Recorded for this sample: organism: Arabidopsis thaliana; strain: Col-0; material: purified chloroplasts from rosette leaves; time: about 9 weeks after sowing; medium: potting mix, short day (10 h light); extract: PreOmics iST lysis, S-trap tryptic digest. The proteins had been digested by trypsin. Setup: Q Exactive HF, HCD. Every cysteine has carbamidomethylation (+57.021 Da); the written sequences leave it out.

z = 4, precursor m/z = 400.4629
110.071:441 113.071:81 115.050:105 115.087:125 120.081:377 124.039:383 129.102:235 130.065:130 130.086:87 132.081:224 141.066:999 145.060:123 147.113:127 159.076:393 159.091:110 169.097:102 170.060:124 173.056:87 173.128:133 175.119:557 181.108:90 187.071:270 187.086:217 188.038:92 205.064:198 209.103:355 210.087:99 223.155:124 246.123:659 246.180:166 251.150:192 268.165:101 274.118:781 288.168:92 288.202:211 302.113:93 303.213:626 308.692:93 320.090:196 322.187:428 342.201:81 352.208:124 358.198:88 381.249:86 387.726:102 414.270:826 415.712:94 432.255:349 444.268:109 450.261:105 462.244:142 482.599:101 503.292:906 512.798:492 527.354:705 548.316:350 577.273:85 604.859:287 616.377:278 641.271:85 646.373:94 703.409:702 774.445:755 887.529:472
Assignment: ADGM[+15.9949]IAHLASLAEKR, secure, 99%
Molecular formula: C67H115N21O22S | Theoretical neutral mass: 1597.8246 Da | Error: -1.3 ppm | Explained intensity: 53% | Bond coverage: 12 of 14 | Neutral mass: 1597.822 Da
What each peak is: y_4 (503.29), y_7 (774.45), y_6 (703.41), y_2 (303.21), y_1 (175.12), y_9(2+) (512.80), y_8 (887.53), immonium H (110.07), internal-IAH (322.19), a_2 (159.08), internal-AH (209.10), y_10(2+) (548.32), y_3 (432.26), y_11(2+) (604.86), y_5 (616.38), b_2 (187.07), internal-GM[+15.9949] (205.06), internal-DGM[+15.9949] (320.09), internal-HL (251.15), y_6(2+) (352.21), internal-HL-28 (223.16), internal-DG-28 (145.06), y_8(2+) (444.27), y_7(2+) (387.73), y_5(2+) (308.69), internal-AH-28 (181.11), internal-DG (173.06), y_9(3+) (342.20)